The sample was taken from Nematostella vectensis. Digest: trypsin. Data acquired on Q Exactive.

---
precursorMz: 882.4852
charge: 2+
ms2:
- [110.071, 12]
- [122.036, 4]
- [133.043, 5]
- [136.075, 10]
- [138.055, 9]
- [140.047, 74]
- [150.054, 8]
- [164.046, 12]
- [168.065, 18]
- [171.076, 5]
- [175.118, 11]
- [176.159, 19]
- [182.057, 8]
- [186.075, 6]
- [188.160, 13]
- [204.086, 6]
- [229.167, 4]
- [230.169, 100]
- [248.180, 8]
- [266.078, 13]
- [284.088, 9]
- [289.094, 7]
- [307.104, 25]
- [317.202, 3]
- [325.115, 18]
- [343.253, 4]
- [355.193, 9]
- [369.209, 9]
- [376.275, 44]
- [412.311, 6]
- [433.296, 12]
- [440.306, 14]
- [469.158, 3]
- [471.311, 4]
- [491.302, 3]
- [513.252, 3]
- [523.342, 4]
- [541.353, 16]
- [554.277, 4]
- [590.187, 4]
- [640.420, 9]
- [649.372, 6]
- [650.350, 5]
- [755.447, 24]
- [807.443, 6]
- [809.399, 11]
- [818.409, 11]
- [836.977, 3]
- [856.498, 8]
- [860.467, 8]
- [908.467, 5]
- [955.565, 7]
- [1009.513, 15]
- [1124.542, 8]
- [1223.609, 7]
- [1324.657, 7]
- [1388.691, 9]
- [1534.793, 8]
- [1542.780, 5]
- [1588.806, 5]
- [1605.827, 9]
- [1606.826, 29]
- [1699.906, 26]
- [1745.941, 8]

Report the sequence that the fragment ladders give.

The 2+ precursor ion, m/z 882.4852, has neutral mass 1762.956 Da.

y-ion ladder, read starting at the C-terminus, from H2O plus a proton (19.018):
y1 376.275: +357.257 = K(+229.16)
y2 491.302: +115.027 = D
y4 649.372: +158.070 = a gap consistent with A + S, or G + T
y5 809.399: +160.027 = C(+57.02)
y6 908.467: +99.068 = V
y7 1009.513: +101.046 = T
y8 1124.542: +115.029 = D
y9 1223.609: +99.067 = V
y10 1324.657: +101.048 = T
Remainder from the last y ion to MH+: 439.31 = a gap consistent with L/I + P, after taking off the terminal +229.16

b ions read from the N-terminal end; the starting point is a proton (1.007):
b2 440.306: +439.299 = a gap consistent with L/I + P, after taking off the terminal +229.16
b3 541.353: +101.047 = T
b4 640.420: +99.067 = V
b5 755.447: +115.027 = D
b6 856.498: +101.051 = T
b7 955.565: +99.067 = V
b(n) 1388.691: +433.126 = a gap, left open
Taking water and the last b ion from MH+ leaves 357.26 = K(+229.16)

Partial sequence: <439.299>TVDTVC(+57.02)<158.070>DK(+229.16).

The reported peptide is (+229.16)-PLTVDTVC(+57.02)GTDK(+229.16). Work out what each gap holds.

439.299 = (+229.16)-PL (calculated 439.300)
158.070 = GT (calculated 158.069)
Total: 1762.954 Da calculated, 1762.956 Da from the precursor.

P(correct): 99%
Peaks accounted for: 133.043 = Imm-C(cam) | 230.169 = intact tag | 376.275 = y1 | 412.311 = a2 | 440.306 = b2 | 491.302 = y2 | 523.342 = b3-H2O | 541.353 = b3 | 640.420 = b4 | 649.372 = y4 | 755.447 = b5 | 809.399 = y5 | 856.498 = b6 | 908.467 = y6 | 955.565 = b7 | 1009.513 = y7 | 1124.542 = y8 | 1223.609 = y9 | 1324.657 = y10 | 1388.691 = b11